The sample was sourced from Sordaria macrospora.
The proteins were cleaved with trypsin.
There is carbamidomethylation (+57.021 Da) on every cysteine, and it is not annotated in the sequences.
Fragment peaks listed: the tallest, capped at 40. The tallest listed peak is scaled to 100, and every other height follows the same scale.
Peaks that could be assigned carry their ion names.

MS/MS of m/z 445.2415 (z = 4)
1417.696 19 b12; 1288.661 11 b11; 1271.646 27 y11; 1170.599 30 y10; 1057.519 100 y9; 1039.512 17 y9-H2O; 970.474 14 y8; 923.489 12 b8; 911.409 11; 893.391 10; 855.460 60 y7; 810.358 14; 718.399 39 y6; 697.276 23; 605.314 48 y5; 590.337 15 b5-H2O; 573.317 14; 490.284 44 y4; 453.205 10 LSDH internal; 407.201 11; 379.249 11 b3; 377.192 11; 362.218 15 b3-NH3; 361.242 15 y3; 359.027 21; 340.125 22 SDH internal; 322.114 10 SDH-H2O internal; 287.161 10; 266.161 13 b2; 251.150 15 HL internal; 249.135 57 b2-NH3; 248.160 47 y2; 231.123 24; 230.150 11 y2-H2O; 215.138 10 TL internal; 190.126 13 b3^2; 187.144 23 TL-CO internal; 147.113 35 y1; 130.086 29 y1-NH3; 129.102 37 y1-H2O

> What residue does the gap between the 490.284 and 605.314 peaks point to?
The gap comes to 115.030. The residue that fits is aspartate (D), residue mass 115.027.

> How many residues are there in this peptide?
It contains 15 residues.

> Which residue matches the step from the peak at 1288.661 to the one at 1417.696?
Between the peaks lies a gap of 129.035, matching glutamate (E), for which the residue mass is 129.043.

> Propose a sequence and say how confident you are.
KHLQTLSDHIDEITK - 0.99

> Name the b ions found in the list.
b2, b3, b8, b11 and b12.

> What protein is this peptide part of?
ATPase inhibitor, mitochondrial (SMACR_00626, A0A8S8ZYI3), residues 74 to 88.

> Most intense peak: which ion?
Peak m/z 1057.519 -> y9: the last 9 residues (SDHIDEITK), charge 1+.

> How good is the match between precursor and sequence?
Theoretical m/z 445.2415; mass error -0.1 ppm.